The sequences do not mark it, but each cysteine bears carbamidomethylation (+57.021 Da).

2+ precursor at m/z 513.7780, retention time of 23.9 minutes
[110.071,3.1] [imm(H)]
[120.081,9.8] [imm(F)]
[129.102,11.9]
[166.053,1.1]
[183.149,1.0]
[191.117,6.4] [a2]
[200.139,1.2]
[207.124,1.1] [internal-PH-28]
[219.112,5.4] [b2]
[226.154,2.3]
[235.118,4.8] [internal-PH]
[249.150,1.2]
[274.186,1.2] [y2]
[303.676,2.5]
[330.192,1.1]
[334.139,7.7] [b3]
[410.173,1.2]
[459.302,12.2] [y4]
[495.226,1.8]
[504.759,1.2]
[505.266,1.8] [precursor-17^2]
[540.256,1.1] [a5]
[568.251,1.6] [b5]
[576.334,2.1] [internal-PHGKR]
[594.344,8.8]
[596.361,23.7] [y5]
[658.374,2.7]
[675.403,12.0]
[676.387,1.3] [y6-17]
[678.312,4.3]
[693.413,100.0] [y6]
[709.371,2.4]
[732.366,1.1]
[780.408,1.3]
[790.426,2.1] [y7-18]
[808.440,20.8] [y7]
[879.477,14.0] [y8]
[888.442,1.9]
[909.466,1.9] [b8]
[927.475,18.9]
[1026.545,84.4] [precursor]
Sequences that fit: {"FADPHGKRV": "near certain, 99%"}
Modified residues: none
Chemical formula: C46H71N15O12
Calculated mass: 1025.5407 Da
Precursor mass error: +0.8 ppm
Intensity explained: 79%
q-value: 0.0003
Protein match: CLIP-associating protein 2 (CLASP2, O75122)
Protein positions: 703-711
Precursor neutral mass: 1025.541 Da

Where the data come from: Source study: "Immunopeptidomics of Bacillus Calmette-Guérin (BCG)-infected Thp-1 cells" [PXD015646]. Protease treatment was omitted before the peptides were measured. MS used: Orbitrap Fusion Lumos.